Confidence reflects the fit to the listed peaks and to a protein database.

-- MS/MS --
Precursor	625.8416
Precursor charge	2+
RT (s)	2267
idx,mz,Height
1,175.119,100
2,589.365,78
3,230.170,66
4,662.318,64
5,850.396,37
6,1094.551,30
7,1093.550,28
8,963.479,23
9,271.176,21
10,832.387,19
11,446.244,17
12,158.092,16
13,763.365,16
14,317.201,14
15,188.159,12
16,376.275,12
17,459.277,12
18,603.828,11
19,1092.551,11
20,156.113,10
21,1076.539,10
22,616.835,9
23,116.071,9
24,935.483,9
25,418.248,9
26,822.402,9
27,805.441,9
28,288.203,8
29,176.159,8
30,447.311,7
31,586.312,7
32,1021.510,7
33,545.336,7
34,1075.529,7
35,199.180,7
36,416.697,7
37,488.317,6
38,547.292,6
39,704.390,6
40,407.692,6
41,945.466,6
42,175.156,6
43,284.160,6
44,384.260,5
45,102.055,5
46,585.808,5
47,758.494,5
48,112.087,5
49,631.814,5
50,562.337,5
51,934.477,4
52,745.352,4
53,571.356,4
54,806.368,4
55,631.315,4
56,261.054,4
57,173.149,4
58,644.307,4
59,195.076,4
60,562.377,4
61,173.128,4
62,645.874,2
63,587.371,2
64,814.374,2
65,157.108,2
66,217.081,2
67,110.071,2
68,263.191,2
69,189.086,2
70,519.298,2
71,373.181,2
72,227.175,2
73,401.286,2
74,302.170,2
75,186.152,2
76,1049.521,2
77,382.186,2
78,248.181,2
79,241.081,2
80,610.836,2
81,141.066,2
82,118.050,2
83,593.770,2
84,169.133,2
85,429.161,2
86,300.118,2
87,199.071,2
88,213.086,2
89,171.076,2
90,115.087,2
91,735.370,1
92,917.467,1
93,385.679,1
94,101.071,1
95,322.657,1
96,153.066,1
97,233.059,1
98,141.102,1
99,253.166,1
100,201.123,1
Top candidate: [TMT6plex]-SETDTSLIR
Conf.: 99%
Other candidates: nothing close
Mods: a TMT 6/10/11-plex tag on the N-terminus
Molecular formula: C49[13C]4H92N13[15N]O20
Theoretical neutral mass: 1249.6717 Da
Mass error: -2.4 ppm
Matched intensity: 67%
Backbone bonds with an ion: 8 of 8
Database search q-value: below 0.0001
Organism: Mus musculus
Observed mass: 1249.669 Da
Assigned peaks: immonium E (102.055); immonium R-17 (112.087); y1-18 (157.108); y1-17 (158.092); int TS-18 (171.076); int SL-28 (173.128); y1 (175.119); int TS (189.086); int TD-18 (199.071); int LI-28 (199.180); int SL (201.123); int TD (217.081); int LI (227.175); cleaved tag (230.170); y2-17 (271.176); int TSL-18 (284.160); y2 (288.203); int TSL (302.170); b1 (317.201); y3-17 (384.260); y3 (401.286); a2 (418.248); b2 (446.244); y4 (488.317); a3 (519.298); b3 (547.292); y5-18 (571.356); y5 (589.365); precursor-18^2 (616.835); b4-18 (644.307); b4 (662.318); y6 (704.390); a5 (735.370); b5-18 (745.352); b5 (763.365); y7 (805.441); a6 (822.402); b6-18 (832.387); b6 (850.396); y8 (934.477); a7 (935.483); b7-18 (945.466); b7 (963.479)

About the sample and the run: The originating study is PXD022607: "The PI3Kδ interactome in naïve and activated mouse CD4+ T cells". Sample: Mus musculus. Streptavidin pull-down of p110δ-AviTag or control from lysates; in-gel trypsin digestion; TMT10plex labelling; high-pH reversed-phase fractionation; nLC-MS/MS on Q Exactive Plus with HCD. Sample details: material: CD4+ T cell blasts; extract: streptavidin affinity purification; mixed: p110δ-AviTag vs control pull-down, unstimulated vs TCR-stimulated. The peptides result from digestion with trypsin. Tandem mass spectra were obtained on Q Exactive Plus by means of HCD fragmentation.